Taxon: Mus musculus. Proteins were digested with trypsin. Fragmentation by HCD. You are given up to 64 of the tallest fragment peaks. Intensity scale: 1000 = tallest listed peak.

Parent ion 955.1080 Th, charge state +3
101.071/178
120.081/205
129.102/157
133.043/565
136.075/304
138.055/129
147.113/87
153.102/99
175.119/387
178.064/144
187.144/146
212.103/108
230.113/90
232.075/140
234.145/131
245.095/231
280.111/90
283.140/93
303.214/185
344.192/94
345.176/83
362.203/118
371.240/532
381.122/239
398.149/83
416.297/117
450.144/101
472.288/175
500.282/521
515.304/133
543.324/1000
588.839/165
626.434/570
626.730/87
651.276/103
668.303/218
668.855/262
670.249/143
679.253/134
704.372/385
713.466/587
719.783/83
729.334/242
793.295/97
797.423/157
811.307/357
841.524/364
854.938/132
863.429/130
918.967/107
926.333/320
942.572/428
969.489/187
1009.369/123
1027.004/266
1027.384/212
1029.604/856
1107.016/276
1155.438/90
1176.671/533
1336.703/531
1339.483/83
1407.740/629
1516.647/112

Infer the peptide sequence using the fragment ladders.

Neutral mass 2862.302 Da (precursor m/z 955.1080, 3+).

Reading the y ions from the C-terminus, with water plus a proton (19.018) as the start:
y1 175.119: +156.101 = R
y2 303.214: +128.095 = K
y3 416.297: +113.083 = L/I
y5 626.434: +210.137 = a gap that may be L/I + P (this step gives no order)
y6 713.466: +87.032 = S
y7 841.524: +128.058 = Q
y8 942.572: +101.048 = T
y9 1029.604: +87.032 = S
y10 1176.671: +147.067 = F
y11 1336.703: +160.032 = C(+57.02)
y12 1407.740: +71.037 = A
Remainder from the last y ion to MH+: 1455.57 = a gap, not read here

In the b series, reading runs from the N-terminus and begins at a proton (1.007):
b 371.240: +370.233 = a gap, not read here
b 500.282: +129.042 = E
b 651.276: +150.994 = C(+47.98)
b 811.307: +160.031 = C(+57.02)
b 926.333: +115.026 = D
b 1027.384: +101.051 = T
b 1155.438: +128.054 = Q

From b 1155.438, y 1407.740 and the neutral mass: 301.14 = a gap, not read here

Together the steps give (370.233 Da)EC(+47.98)C(+57.02)DTQ(301.14 Da)AC(+57.02)FSTQS(210.137 Da)LKR, with each open stretch written as its mass. Leu and Ile weigh the same, so both are written L.

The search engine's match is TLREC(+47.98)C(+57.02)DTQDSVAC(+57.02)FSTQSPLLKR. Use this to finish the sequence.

- TLR: calculated 370.233, observed 370.233
- DSV: calculated 301.127, observed 301.14
- PL: calculated 210.137, observed 210.137
Whole peptide: calculated 2862.295 Da, measured 2862.302.

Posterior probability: 90%
Ion assignments:
ion	m/z
y1	175.119
y2	303.214
y3	416.297
y5	626.434
y6	713.466
y7	841.524
y8	942.572
y9	1029.604
y9^2+	515.304
y10	1176.671
y10^2+	588.839
y11	1336.703
y11^2+	668.855
y12	1407.740
y12^2+	704.372
y14^2+	797.423
y15^2+	854.938
y16^2+	918.967
y17^2+	969.489
y18^2+	1027.004
y19^2+	1107.016
b3	371.240
b4	500.282
b5	651.276
b6	811.307
b7	926.333
b8	1027.384
b9	1155.438
b11^2+	679.253
b6-H2O	793.295
b8-H2O	1009.369
b10-H2O^2+	626.730
b11-H2O	1339.483
b11-H2O^2+	670.249
b12-H2O^2+	719.783
a2	187.144
a4	472.288
internal-TQ-H2O	212.103
internal-TQ	230.113
internal-AC(+57.02)	232.075
Imm-Q	101.071
Imm-F	120.081
Imm-C(cam)	133.043